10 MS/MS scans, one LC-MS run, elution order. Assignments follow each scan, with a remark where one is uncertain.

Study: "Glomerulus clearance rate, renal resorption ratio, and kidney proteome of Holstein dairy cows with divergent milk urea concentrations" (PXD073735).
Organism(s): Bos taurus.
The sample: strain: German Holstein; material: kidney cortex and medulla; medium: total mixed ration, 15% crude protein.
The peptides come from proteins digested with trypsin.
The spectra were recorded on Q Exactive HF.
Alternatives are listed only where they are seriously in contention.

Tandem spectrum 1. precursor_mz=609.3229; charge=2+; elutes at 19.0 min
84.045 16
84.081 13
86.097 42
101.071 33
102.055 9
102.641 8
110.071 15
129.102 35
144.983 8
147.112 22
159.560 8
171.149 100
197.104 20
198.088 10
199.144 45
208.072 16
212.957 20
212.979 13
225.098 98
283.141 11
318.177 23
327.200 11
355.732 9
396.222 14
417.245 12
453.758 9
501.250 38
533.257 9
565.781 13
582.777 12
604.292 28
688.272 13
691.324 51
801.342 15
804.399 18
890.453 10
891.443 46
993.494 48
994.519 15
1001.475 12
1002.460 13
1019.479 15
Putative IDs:
- VVQSISAQ[Deamidated]QEK (tentative, 55%)
- VVQSISAQQ[Deamidated]EK (tentative, 40%)
Neutral mass: 1216.631 Da
Assignments for the first candidate:
147.112	y1
533.257	y4
604.292	y5
691.324	y6
804.399	y7
891.443	y8
199.144	b2
327.200	b3
129.102	y1-H2O
1001.475	y9-H2O
1002.460	y9-NH3
501.250	y9-H2O^2+
396.222	b4-H2O
171.149	a2
84.045	Imm-E-H2O
84.081	Imm-K-NH3
86.097	Imm-L/I
101.071	Imm-Q
102.055	Imm-E

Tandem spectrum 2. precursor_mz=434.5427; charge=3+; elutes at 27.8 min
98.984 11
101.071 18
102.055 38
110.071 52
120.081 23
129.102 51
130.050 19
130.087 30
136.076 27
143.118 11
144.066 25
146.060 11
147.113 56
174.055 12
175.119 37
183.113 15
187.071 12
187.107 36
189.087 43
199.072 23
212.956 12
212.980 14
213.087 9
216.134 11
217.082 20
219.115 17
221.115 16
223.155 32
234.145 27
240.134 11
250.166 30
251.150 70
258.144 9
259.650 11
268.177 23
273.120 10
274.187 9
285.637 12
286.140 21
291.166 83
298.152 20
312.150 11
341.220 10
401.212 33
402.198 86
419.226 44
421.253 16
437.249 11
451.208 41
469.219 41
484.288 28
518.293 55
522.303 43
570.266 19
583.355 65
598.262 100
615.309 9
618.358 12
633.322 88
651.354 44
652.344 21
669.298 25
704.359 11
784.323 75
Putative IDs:
- HLW[Dioxidation]EADVQGSK (good, 90%)
Molecular formula: C56H84N16O20; Neutral mass: 1300.606 Da; Residues the ladder does not order: H1-L2
Assignments:
147.113	y1
234.145	y2
291.166	y3
419.226	y4
518.293	y5
259.650	y5^2+
633.322	y6
704.359	y7
251.150	b2
469.219	b3
598.262	b4
669.298	b5
784.323	b6
129.102	y1-H2O
130.087	y1-NH3
216.134	y2-H2O
401.212	y4-H2O
402.198	y4-NH3
615.309	y6-H2O
451.208	b3-H2O
223.155	a2
570.266	a4
187.071	AD internal
273.120	QGS internal
286.140	ADV internal
101.071	Imm-Q
102.055	Imm-E
110.071	Imm-H

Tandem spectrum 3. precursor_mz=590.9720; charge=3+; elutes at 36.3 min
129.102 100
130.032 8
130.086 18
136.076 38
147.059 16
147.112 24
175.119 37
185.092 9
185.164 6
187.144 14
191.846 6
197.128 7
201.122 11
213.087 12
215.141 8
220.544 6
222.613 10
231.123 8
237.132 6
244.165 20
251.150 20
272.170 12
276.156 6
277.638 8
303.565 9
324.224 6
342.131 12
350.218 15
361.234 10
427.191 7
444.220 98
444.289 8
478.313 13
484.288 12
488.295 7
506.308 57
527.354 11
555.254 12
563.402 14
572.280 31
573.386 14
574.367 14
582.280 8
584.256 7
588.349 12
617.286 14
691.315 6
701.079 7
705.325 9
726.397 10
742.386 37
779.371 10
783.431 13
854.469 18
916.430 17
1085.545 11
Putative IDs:
- KAANVLEGAC[Propionamide]GLQPGDR via the M+1 peak (firm, 99%)
Molecular formula: C73H124N24O25S; Neutral mass: 1769.894 Da (M+1 peak); Residues the ladder does not order: K1-V5, L6-G8, P14-D16
Assignments:
175.119	y1
444.220	y4
222.613	y4^2+
572.280	y5
742.386	y7
916.430	y8
484.288	b5
783.431	b8
854.469	b9
1085.545	b11
427.191	y4-NH3
555.254	y5-NH3
277.638	y5-H2O^2+

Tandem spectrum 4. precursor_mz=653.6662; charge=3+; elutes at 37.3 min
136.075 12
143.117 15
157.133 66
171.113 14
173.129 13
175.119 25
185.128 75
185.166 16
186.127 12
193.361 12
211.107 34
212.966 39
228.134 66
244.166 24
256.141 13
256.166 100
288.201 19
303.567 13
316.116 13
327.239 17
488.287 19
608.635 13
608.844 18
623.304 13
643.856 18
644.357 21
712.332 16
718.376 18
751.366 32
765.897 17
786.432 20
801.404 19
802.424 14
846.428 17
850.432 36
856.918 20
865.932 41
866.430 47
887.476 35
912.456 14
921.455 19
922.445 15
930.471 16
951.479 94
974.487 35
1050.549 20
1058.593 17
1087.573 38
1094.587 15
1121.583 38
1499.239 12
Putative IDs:
- VQEADEAKLQQTEAELR via the M+1 peak (firm, 99%)
Molecular formula: C81H136N24O32; Neutral mass: 1957.977 Da (M+1 peak); Residues the ladder does not order: V1-Q2, D5-E6, A7-K8, T12-E13, A14-E15
Assignments:
175.119	y1
288.201	y2
488.287	y4
718.376	y6
846.428	y7
974.487	y8
1087.573	y9
643.856	y11^2+
765.897	y13^2+
801.404	y14^2+
865.932	y15^2+
228.134	b2
856.918	y15-H2O^2+
921.455	y16-NH3^2+
211.107	b2-NH3
316.116	EAD internal
644.357	y11^2+ M+1
866.430	y15^2+ M+1

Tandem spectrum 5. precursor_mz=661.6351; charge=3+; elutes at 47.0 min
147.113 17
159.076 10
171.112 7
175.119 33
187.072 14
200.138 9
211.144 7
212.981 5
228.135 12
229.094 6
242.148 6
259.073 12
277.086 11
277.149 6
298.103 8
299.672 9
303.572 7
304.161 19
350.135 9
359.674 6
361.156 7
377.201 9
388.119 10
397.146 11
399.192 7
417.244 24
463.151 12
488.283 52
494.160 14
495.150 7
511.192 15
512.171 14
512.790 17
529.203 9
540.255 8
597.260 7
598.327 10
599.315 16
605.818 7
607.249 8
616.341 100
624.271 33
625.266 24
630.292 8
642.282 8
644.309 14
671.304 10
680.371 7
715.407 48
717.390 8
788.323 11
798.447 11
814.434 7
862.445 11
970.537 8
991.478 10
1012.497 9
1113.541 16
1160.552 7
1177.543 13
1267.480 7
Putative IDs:
- EGGGNNLYGEEM[Oxidation]VQALER via the M+1 peak (firm, 99%)
Molecular formula: C81H128N24O32S; Neutral mass: 1981.883 Da (M+1 peak); Residues the ladder does not order: E1-G2, G3-N6, G9-E10
Assignments:
175.119	y1
304.161	y2
417.244	y3
488.283	y4
616.341	y5
715.407	y6
862.445	y7
991.478	y8
1177.543	y10
187.072	b2
529.203	b6
642.282	b7
1267.480	b12
598.327	y5-H2O
599.315	y5-NH3
299.672	y5-H2O^2+
798.447	y7-CH4SO
397.146	b5-H2O
511.192	b6-H2O
512.171	b6-NH3
624.271	b7-H2O
788.323	b8-NH3
159.076	a2
200.138	NL-CO internal
228.135	NL internal
229.094	NN internal
259.073	EM[Oxidation]-H2O internal
277.086	EM[Oxidation] internal
350.135	YGE internal
463.151	GEEM[Oxidation] internal

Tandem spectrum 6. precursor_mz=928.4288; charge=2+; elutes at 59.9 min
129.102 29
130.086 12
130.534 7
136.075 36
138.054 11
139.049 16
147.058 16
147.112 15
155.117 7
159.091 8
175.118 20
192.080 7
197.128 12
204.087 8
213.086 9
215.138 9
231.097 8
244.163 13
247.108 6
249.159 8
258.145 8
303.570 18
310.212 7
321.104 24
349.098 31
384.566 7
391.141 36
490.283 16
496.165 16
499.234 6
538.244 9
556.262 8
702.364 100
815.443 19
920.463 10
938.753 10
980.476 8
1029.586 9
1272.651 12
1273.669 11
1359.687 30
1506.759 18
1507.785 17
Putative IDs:
- C[Propionamide]C[Propionamide]FSGGETLLPDTLEK via the M+1 peak (good, 90%)
Molecular formula: C79H127N19O28S2; Neutral mass: 1854.843 Da (M+1 peak); Residues the ladder does not order: G5-E7, T8-L9, P11-D12, T13-E15
Assignments:
147.112	y1
490.283	y4
702.364	y6
815.443	y7
1029.586	y9
1272.651	y12
1359.687	y13
1506.759	y14
349.098	b2
496.165	b3
129.102	y1-H2O
130.086	y1-NH3
258.145	y2-H2O
147.058	a1
321.104	a2
197.128	TL-H2O internal
213.086	PD internal
215.138	TL internal
231.097	ET internal

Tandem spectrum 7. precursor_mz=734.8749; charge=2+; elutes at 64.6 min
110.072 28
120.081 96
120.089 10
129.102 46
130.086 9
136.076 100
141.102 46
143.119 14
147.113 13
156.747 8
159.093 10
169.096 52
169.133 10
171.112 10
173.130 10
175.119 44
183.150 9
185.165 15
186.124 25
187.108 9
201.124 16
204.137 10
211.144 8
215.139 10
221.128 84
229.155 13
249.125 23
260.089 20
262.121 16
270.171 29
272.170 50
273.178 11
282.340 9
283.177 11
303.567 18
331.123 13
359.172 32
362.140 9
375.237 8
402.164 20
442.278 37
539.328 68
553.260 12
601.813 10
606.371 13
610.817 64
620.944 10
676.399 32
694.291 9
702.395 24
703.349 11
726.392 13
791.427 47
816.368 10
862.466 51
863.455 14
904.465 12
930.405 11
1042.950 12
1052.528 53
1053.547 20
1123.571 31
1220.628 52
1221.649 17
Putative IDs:
- TFPAW[Trp->Kynurenin]ADTSILSR (good, 90%)
Molecular formula: C66H101N17O21; Neutral mass: 1467.735 Da; Residues the ladder does not order: T1-F2, T8-I10, L11-S12
Assignments:
175.119	y1
375.237	y3
676.399	y6
791.427	y7
862.466	y8
1052.528	y9
1123.571	y10
1220.628	y11
610.817	y11^2+
249.125	b2
601.813	y11-H2O^2+
221.128	a2
359.172	PAW[Trp->Kynurenin] internal
120.081	Imm-F
159.093	Imm-W

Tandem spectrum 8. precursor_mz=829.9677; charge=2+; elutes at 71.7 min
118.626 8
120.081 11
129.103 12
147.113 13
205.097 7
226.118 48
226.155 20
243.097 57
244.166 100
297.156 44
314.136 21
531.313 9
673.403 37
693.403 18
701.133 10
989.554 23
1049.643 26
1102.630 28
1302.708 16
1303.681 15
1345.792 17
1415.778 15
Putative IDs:
- [Formyl]-DVAPQAPVHFLVIPK (speculative, 35%)
Neutral mass: 1657.921 Da
Assignments:
147.113	y1
244.166	y2
1049.643	y9
1345.792	y12
673.403	y12^2+
243.097	b2
314.136	b3
1302.708	b12
1415.778	b13
129.103	y1-H2O
226.155	y2-H2O
226.118	PQ internal
297.156	APQ internal
120.081	Imm-F

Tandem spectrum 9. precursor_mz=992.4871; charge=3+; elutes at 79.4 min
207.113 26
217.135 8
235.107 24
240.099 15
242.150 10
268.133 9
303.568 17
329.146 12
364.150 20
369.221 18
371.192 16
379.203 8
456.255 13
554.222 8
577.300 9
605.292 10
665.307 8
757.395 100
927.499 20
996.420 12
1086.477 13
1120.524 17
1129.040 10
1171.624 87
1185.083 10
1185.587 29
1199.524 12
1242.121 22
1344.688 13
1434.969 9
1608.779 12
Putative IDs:
- YAEQLLQ[Deamidated]EYVQHQGDPFGLPGFSPPR via the M+1 peak (speculative, 35%)
- YAEQLLQEYVQ[Deamidated]HQGDPFGLPGFSPPR via the M+1 peak (speculative, 30%)
- YAEQLLQEYVQHQ[Deamidated]GDPFGLPGFSPPR via the M+1 peak (speculative, 10%)
- YAEQLLQEYVQHQGDPFGLPGFSPPR via the M+2 peak (speculative, 10%)
Neutral mass: 2974.439 Da (M+1 peak)
Assignments for the first candidate:
369.221	y3
456.255	y4
757.395	y7
379.203	y7^2+
927.499	y9
1171.624	y11
1608.779	y15
1129.040	y20^2+
1185.587	y21^2+
1242.121	y22^2+
235.107	b2
364.150	b3
605.292	b5
1120.524	y20-NH3^2+
207.113	a2
577.300	a5
242.150	QL internal
329.146	AEQ internal
371.192	EQL internal

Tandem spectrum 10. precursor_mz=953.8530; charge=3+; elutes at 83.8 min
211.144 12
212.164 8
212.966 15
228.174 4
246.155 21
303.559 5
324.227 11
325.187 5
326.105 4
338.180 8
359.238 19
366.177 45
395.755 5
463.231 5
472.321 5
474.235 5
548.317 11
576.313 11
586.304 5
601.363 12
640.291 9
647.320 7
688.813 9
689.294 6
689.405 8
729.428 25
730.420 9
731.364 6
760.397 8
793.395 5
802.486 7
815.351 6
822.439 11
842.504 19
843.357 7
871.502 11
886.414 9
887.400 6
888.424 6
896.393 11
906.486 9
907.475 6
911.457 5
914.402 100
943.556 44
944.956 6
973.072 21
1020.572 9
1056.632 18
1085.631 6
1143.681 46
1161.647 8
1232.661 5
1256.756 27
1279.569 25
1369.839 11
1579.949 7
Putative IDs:
- APDAGQM[Oxidation]QVPPGNPLLLSLTLQELLAR via the M+1 peak (firm, 98%)
Molecular formula: C126H212N34O39S; Neutral mass: 2858.537 Da (M+1 peak); Residues the ladder does not order: A1-V9, P10-N13, P14-L15, A26-R27
Assignments:
246.155	y2
359.238	y3
472.321	y4
601.363	y5
729.428	y6
842.504	y7
943.556	y8
1056.632	y9
1143.681	y10
1256.756	y11
1369.839	y12
1579.949	y14
973.072	y18^2+
914.402	b9
1279.569	b13
896.393	b9-H2O
211.144	PL internal
324.227	PLL internal
325.187	QVP internal
366.177	PPGN internal
463.231	PPGNP internal
576.313	PPGNPL internal